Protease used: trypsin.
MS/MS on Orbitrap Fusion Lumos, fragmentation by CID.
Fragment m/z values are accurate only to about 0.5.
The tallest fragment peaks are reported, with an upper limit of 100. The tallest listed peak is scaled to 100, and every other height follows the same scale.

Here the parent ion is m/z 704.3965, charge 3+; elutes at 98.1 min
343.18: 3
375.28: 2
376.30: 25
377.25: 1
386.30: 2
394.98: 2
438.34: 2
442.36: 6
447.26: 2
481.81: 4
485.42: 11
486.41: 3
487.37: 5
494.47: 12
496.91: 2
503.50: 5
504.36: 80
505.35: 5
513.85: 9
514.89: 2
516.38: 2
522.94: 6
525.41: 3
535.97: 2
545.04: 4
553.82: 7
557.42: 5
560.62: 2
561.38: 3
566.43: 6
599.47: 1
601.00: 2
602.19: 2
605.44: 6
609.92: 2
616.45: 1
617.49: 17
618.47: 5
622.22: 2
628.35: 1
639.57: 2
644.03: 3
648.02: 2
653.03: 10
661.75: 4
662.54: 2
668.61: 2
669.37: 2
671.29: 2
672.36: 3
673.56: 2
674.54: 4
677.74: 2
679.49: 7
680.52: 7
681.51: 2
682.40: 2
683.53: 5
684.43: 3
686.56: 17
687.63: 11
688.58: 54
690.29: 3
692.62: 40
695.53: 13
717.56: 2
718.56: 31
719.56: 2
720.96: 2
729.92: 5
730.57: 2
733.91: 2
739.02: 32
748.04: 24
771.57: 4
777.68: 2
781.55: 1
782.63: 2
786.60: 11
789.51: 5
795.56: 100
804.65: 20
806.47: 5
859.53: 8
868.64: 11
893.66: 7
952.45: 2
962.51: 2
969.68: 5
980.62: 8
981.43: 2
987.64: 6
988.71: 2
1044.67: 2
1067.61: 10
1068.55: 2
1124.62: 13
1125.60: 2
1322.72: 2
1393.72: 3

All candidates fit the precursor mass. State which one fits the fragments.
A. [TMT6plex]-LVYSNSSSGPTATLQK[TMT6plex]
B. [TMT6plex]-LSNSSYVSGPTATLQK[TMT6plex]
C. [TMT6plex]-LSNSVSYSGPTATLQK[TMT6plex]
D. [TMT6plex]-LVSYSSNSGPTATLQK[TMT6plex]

(A)
How many b and y ions does each candidate match? 24 for A, 17 for B, 19 for C and 19 for D.

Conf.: 99%
Fragment annotation: 376.30 -> y1+, 377.25 -> y1+ isotope, 442.36 -> b2+, 487.37 -> y2-NH3+, 494.47 -> y7++, 504.36 -> y2+, 505.35 -> y2+ isotope, 513.85 -> y8-H2O++, 522.94 -> y8++, 525.41 -> b8-H2O++, 553.82 -> b9-H2O++, 566.43 -> y9++, 605.44 -> b3+, 617.49 -> y3+, 618.47 -> y3+ isotope, 653.03 -> b11-H2O++, 674.54 -> b4-H2O+, 688.58 -> b12-H2O++, 692.62 -> b4+, 718.56 -> y4+, 719.56 -> y4+ isotope, 739.02 -> b13-H2O++, 748.04 -> b13++, 771.57 -> y5-H2O+, 795.56 -> b14-H2O++, 804.65 -> b14++, 806.47 -> b5+, 859.53 -> b15-H2O++, 868.64 -> b15++, 893.66 -> b6+, 969.68 -> y7-H2O+, 980.62 -> b7+, 981.43 -> b7+ isotope, 987.64 -> y7+, 988.71 -> y7+ isotope, 1044.67 -> y8+, 1067.61 -> b8+, 1068.55 -> b8+ isotope, 1124.62 -> b9+, 1125.60 -> b9+ isotope, 1322.72 -> b11+, 1393.72 -> b12+